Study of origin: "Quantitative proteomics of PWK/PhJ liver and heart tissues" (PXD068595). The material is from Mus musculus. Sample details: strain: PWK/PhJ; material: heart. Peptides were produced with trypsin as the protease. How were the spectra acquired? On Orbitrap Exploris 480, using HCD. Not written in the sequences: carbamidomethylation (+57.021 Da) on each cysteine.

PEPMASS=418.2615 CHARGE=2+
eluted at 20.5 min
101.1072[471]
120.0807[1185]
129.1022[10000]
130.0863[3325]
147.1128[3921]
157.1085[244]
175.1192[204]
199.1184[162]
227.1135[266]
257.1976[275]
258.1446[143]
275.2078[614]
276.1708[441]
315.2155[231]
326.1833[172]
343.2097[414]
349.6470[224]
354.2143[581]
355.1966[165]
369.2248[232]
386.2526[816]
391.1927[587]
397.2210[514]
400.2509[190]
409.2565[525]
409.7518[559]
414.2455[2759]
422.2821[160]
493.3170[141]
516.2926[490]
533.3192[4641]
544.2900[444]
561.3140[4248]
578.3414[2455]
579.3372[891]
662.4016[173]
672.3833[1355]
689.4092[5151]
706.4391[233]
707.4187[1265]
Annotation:
* 129.1022 = y1-H2O+
* 689.4092 = b6+
* 533.3192 = a5+
* 561.3140 = b5+
* 147.1128 = y1+
* 130.0863 = y1-NH3+
* 414.2455 = b4+
* 672.3833 = b6-NH3+
* 120.0807 = immonium F
* 386.2526 = a4+
* 275.2078 = y2+
* 409.7518 = precursor-NH3++
* 409.2565 = precursor-H2O++
* 397.2210 = b4-NH3+
* 101.1072 = immonium K
* 544.2900 = b5-NH3+
* 276.1708 = internal FK
* 343.2097 = b3+
* 257.1976 = y2-H2O+
* 227.1135 = b2-NH3+
* 315.2155 = a3+
* 326.1833 = b3-NH3+
* 258.1446 = internal SVA
* 493.3170 = y4+
First choice: RSVAFKK
Certainty: confident, 99%
PTMs: none
Monoisotopic mass: 834.5076 Da
Mass error: +1.0 ppm
Matched intensity: 84%
Observed mass: 834.508 Da